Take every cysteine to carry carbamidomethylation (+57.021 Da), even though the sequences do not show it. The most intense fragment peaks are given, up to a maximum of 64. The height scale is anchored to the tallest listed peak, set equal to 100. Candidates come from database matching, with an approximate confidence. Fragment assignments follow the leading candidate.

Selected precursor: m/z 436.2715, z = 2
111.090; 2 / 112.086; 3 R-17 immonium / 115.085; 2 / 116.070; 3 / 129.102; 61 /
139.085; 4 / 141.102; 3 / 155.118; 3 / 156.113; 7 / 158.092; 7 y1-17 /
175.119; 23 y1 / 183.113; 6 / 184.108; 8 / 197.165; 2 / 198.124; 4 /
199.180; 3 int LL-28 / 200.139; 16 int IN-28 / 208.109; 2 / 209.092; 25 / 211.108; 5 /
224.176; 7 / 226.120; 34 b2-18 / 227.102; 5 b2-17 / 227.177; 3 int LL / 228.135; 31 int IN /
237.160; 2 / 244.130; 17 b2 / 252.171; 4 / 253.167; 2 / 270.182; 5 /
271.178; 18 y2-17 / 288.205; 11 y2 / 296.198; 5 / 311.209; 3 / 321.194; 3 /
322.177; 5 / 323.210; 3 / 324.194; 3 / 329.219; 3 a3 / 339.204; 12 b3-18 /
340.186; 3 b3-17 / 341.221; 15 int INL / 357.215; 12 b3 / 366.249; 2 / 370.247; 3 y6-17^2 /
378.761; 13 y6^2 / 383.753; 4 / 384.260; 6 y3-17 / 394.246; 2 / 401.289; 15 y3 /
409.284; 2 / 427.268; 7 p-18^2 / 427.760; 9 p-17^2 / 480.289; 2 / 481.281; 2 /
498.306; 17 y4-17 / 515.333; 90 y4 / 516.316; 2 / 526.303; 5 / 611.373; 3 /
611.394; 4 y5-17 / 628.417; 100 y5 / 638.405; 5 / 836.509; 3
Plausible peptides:
#1 DKINLLR (prob. 99%)
Theoretical neutral mass: 870.5287 Da
Explained intensity: 70%
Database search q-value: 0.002
Measured neutral mass: 870.528 Da

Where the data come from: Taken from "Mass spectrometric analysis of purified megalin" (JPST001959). Derived from Rattus rattus. Conditions of this sample: extract: purified megalin with co-purified proteins. Protein digestion was performed with trypsin. Acquisition instrument: TripleTOF 5600.